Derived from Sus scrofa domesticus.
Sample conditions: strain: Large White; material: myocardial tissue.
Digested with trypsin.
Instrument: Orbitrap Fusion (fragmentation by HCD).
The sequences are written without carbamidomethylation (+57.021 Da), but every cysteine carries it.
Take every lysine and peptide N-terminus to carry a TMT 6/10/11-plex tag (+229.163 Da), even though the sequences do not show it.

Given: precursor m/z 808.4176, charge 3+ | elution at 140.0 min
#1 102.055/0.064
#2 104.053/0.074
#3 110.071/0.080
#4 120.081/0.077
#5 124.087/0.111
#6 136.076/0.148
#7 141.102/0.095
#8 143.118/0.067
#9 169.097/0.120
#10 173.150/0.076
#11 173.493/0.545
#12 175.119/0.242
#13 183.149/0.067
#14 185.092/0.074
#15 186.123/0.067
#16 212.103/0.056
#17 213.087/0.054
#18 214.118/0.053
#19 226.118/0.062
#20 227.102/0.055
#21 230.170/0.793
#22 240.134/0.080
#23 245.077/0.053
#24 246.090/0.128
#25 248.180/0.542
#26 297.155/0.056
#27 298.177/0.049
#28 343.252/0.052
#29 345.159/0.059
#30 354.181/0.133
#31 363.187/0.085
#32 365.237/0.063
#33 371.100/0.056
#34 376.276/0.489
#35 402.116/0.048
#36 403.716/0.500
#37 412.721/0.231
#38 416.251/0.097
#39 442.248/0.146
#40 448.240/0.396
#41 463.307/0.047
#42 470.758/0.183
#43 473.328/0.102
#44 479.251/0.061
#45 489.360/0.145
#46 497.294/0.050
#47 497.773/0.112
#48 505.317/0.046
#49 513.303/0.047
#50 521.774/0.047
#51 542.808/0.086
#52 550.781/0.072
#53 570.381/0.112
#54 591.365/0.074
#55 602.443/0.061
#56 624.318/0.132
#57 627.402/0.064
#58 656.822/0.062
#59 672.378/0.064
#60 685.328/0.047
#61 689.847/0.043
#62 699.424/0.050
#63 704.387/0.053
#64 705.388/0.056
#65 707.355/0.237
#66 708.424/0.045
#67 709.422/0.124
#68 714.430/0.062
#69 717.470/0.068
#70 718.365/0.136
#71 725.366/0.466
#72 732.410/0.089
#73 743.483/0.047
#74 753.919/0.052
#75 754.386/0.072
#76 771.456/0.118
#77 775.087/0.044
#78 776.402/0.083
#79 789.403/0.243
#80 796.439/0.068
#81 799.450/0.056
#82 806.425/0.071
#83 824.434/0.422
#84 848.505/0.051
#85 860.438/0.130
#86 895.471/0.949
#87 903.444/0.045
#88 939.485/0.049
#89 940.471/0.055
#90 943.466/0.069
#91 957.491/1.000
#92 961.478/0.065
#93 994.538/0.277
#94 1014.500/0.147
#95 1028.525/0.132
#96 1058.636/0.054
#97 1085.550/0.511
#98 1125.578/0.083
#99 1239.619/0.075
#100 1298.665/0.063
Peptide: SGSYTVAVMNVGAPAAGMNAAVR
Confidence: 0.99
Modifications: only the fixed ones; Theoretical neutral mass: 2422.2300 Da; Matched intensity: 46%; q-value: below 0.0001; Precursor neutral mass: 2422.231 Da; Residues the ladder does not order: S1-Y4, G17-V22
What each peak is:
y1	175.12
y7	718.37
y8	789.40
y9	860.44
y10	957.49
y10(2+)	479.25
y11	1028.53
y12	1085.55
y14	1298.67
b4	624.32
b5	725.37
b6	824.43
b7	895.47
b8	994.54
b9	1125.58
b10	1239.62
y10-NH3	940.47
b5-H2O	707.36
b6-H2O	806.43
a6	796.44
int(GAP)	226.12
int(APA)	240.13
int(GAPA)	297.16
int(VMN)	345.16
imm. M	104.05
imm. Y	136.08
whole tag	230.17